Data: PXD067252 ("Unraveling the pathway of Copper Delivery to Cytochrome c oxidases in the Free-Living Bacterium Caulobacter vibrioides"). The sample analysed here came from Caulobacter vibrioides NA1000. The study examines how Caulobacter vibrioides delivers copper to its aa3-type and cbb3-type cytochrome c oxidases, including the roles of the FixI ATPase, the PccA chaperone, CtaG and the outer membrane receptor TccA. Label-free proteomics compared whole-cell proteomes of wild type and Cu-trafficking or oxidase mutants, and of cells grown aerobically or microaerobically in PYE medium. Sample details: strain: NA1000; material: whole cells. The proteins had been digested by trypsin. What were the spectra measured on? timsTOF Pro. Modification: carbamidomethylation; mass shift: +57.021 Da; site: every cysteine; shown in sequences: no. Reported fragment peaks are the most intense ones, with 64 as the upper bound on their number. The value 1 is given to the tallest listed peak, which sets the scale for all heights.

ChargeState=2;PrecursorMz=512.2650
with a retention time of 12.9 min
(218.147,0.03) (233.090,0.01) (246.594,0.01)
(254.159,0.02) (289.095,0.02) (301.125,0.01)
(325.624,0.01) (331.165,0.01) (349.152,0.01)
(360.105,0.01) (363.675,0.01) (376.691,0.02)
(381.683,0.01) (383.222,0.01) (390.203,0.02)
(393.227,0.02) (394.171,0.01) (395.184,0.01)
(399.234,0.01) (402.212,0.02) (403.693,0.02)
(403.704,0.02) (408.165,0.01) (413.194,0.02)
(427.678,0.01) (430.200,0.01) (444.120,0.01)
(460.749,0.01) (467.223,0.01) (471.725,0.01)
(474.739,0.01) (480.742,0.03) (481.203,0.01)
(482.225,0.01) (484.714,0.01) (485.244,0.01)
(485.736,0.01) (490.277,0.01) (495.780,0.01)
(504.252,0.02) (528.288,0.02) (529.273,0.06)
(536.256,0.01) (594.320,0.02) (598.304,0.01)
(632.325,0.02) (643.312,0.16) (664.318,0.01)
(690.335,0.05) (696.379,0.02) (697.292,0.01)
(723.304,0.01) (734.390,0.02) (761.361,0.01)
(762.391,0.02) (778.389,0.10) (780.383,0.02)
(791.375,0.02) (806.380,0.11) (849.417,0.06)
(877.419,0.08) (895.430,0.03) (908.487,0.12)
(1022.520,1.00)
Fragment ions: 218.147 is y2 +AK | 594.320 is y5 +VNY | 908.487 is y8 +GRT | 430.200 is b4 | 529.273 is b5 +V | 643.312 is b6 +N | 806.380 is b7 +Y | 403.693 is b7++ | 877.419 is b8 +A | 395.184 is b7-NH3++ | 849.417 is a8
Leading candidate: DGRTVNYAK
Match confidence: very high, 99%
Formula: C43H70N14O15
Theoretical neutral mass: 1022.5145 Da
Error: +0.9 ppm
Share of listed intensity explained: 27%
Backbone bonds with an ion: 6 of 8
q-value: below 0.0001
Protein's organism: Caulobacter vibrioides
Precursor neutral mass: 1022.515 Da